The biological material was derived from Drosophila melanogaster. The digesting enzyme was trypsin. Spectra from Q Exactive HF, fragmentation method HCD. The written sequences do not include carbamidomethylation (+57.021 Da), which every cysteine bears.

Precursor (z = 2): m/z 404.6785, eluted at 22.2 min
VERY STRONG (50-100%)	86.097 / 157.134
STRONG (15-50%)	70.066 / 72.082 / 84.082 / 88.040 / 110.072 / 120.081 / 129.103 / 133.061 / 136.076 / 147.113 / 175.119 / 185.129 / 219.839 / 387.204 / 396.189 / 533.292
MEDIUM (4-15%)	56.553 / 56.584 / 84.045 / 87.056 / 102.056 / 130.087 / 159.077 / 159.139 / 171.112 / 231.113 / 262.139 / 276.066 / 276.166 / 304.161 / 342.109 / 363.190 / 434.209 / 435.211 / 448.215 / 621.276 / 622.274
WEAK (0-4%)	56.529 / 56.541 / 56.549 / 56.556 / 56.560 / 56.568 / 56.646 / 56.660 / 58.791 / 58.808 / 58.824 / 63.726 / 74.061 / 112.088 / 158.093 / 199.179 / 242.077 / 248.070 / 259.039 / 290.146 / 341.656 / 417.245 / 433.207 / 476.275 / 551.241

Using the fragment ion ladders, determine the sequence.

The precursor m/z of 404.6785 at charge 2+ translates to a neutral mass of 807.342 Da.

The y ladder begins at 19.018 (water plus a proton) and is read from the C-terminus:
y1 147.113: +128.095 = K
y2 262.139: +115.026 = D
y3 363.190: +101.051 = T
y4 476.275: +113.085 = L/I
y5 533.292: +57.017 = G
How far from the last y ion to MH+? 275.06 = a gap, perhaps C(+57.02) + D

The steps fix (275.06 Da)GLTDK, where a mass stands for residues that they leave open. Read L as L or I.

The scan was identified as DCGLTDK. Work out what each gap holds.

- DC(cam): calculated 275.058, observed 275.06
Calculated mass 807.343 Da; observed 807.342 Da.

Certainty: 0.98
Fragment matches:
  74.061 immonium T
  84.082 immonium K-NH3
  86.097 immonium L/I
  88.040 a1
  129.103 y1-H2O
  130.087 y1-NH3
  147.113 y1
  248.070 a2
  262.139 y2
  276.066 b2
  363.190 y3
  476.275 y4
  533.292 y5